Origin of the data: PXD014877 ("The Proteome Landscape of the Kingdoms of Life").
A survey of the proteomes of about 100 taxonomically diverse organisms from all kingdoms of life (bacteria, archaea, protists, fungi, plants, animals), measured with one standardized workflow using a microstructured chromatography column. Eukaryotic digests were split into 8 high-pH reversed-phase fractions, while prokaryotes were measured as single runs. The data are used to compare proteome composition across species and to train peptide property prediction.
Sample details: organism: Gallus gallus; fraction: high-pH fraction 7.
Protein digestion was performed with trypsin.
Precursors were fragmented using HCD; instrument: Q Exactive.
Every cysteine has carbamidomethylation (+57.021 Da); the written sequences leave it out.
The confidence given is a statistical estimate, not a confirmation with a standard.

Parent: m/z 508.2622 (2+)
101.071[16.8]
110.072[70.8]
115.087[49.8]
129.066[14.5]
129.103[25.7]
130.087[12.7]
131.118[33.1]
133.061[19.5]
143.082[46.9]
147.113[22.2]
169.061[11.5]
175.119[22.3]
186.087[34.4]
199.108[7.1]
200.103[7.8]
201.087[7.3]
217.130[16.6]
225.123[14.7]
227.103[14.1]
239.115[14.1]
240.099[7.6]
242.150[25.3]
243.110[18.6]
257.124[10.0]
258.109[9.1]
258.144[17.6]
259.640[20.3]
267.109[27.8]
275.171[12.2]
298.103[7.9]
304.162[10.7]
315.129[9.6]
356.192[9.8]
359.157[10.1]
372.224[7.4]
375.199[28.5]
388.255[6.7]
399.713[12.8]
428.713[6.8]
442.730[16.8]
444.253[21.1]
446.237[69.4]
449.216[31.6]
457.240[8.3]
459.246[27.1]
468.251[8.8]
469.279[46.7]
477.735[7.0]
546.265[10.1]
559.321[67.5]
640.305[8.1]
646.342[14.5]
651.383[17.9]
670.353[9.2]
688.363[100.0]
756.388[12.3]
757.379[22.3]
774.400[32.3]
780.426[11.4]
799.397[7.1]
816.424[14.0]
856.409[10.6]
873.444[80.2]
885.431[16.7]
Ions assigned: [(175.12, "y1"), (304.16, "y2"), (375.20, "y3"), (446.24, "y4"), (559.32, "y5"), (688.36, "y6"), (816.42, "y7"), (873.44, "y8"), (143.08, "b2"), (200.10, "b3"), (670.35, "y6-H2O"), (799.40, "y7-NH3"), (399.71, "y7-H2O++"), (856.41, "y8-NH3"), (428.71, "y8-NH3++"), (115.09, "a2"), (257.12, "internal AGQ"), (315.13, "internal GQE"), (101.07, "imm(Q)")]
Putative IDs:
  AAGQELAAER, 99%
Mods: none
Mass error: +0.4 ppm
Matched intensity: 42%
Cleavages seen: 8 of 9
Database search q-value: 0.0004
Source protein: AHA1, activator of heat shock 90kDa 2 (AHSA2, E1BSW0)
Measured neutral mass: 1014.510 Da
Order taken from the database: none